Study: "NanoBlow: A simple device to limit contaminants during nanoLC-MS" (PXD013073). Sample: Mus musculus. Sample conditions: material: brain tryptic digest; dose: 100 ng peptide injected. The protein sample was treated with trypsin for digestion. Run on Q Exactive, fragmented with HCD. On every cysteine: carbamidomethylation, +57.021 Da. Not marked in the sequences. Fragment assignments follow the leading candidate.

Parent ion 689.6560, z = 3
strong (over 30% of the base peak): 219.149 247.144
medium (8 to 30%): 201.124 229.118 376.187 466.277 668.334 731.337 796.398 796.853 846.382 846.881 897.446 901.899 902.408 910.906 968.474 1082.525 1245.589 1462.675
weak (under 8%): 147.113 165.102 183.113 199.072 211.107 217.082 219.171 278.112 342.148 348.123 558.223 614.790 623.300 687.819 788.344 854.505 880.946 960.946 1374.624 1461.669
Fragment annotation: 147.113 y1, 376.187 y3, 731.337 b11(2+), 788.344 b12-NH3(2+), 796.853 b12(2+), 846.382 b13(2+), 846.881 b13(2+) 13C, 960.946 b15(2+), 1461.669 b11, 1462.675 b11 13C
First choice: [Acetyl]-AAYSWWRQPSWMVDNK (confidence 70%); else something else (confidence 30%)